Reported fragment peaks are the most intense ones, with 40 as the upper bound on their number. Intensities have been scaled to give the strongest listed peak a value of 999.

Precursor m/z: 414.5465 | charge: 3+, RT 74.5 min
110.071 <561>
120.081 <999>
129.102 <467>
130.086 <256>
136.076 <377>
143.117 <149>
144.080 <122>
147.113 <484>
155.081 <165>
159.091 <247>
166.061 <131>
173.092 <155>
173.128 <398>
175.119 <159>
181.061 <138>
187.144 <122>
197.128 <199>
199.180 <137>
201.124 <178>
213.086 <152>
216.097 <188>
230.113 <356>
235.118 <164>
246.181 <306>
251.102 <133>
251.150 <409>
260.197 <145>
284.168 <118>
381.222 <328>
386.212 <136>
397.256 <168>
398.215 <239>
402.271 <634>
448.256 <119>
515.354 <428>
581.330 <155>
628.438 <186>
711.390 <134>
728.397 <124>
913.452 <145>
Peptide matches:
* SQLSDWQHLK (0.99)
Monoisotopic mass: 1240.6200 Da
Error: -1.9 ppm
Matched intensity: 27%
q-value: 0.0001
Organism: Mus musculus
Order not shown by the fragments: S1-Q2, S4-D5, W6-Q7
Assigned peaks:
y_1: 147.113
y_2: 260.197
y_3: 397.256
y_5: 711.390
y_7: 913.452
b_2: 216.097
y_1-H2O: 129.102
y_1-NH3: 130.086
Imm-H: 110.071
Imm-W: 159.091

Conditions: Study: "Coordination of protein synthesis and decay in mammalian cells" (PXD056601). The sample is from Mus musculus. The digesting enzyme was trypsin. How were the spectra acquired? On Orbitrap Exploris 480, using HCD.